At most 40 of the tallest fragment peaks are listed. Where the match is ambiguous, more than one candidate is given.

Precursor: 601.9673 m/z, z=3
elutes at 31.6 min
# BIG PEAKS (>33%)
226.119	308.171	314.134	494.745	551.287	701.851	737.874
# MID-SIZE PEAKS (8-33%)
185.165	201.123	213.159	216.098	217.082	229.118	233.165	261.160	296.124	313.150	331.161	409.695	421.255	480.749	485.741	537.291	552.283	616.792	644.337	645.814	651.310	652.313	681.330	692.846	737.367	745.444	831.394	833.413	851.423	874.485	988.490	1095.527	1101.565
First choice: IGHLDDVTHIVSDAPQS
Probability: 0.99
Mods: none; Molecular formula: C77H122N22O28; Precursor error: +0.1 ppm; Explained intensity: 79%; Backbone bonds with an ion: 9 of 16; Observed mass: 1802.880 Da; Order not fixed by the main ion series: I1-H3, V7-T8, V11-S12, P15-S17
Peak identities: internal IV-CO = 185.165, internal VT = 201.123, internal IV = 213.159, y2-H2O+ = 216.098, y2-NH3+ = 217.082, internal PQ = 226.119, internal LD = 229.118, b3+ = 308.171, y3-H2O+ = 313.150, y3-NH3+ = 314.134, y3+ = 331.161, b4+ = 421.255, b9-H2O++ = 485.741, b9++ = 494.745, b10++ = 551.287, b12++ = 644.337, b6+ = 651.310, b13-H2O++ = 692.846, b13++ = 701.851, b14++ = 737.367, b14++ isotope = 737.874, b8-H2O+ = 833.413, b8+ = 851.423, b9+ = 988.490, b10+ = 1101.565

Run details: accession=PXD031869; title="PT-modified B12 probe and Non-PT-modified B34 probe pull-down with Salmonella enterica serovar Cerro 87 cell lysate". The sample analysed here came from Salmonella enterica subsp. enterica serovar Cerro. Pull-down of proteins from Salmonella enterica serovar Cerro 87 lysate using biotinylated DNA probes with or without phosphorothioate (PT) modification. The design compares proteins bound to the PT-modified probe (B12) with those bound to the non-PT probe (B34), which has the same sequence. Recorded for this sample: strain: Cerro 87; material: cell lysate pull-down; medium: LB; treatment: PT-modified DNA probe B12 pull-down. Peptides were generated by digestion with trypsin. Recorded on Q Exactive.